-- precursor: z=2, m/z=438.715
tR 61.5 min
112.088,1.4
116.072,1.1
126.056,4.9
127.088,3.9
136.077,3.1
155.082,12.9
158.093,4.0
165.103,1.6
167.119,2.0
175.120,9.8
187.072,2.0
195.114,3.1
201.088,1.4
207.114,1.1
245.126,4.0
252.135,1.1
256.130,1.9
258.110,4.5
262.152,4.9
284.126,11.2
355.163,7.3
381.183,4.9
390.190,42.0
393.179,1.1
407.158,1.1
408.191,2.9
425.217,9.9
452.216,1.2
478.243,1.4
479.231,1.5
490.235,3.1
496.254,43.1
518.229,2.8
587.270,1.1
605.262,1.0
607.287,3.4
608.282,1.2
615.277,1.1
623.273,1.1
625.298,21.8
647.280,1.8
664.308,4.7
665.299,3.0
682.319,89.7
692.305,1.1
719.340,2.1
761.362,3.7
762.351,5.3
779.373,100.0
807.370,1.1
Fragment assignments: y7+ at 779.373 | y6+ at 682.319 | y4+ at 496.254 | y7++ at 390.190 | y5+ at 625.298 | int(PG) at 155.082 | int(PGE) at 284.126 | y3+ at 425.217 | y1+ at 175.120 | int(PGEA) at 355.163 | y7-NH3+ at 762.351 | y2+ at 262.152 | b4+ at 381.183 | y6-H2O+ at 664.308 | int(GEA) at 258.110 | y1-NH3+ at 158.093 | y2-NH3+ at 245.126 | int(PG-CO) at 127.088 | y7-H2O+ at 761.362 | y5-H2O+ at 607.287 | imm. Y at 136.077 | b2+ at 195.114 | y6-NH3+ at 665.299 | y3-NH3+ at 408.191 | int(PGEAY) at 518.229 | a2+ at 167.119 | int(GE) at 187.072 | y4-NH3+ at 479.231 | y4-H2O+ at 478.243 | imm. R-NH3 at 112.088 | int(EA) at 201.088 | b5+ at 452.216 | b6+ at 615.277 | b3+ at 252.135 | int(PGEAYS) at 605.262
Suggested sequence: PPGEAYSR, 0.99
Chemical formula: C38H57N11O13 | Calculated monoisotopic mass: 875.4137 Da | Intensity explained: 94% | Bonds covered: 7 of 7 | Protein: KH domain-containing, RNA-binding, signal transduction-associated protein 2 (KHDRBS2, Q5VWX1) | Measured neutral mass: 875.415 Da | Residues the ladder does not order: none

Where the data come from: This sample is of Homo sapiens origin. Frag. method: HCD.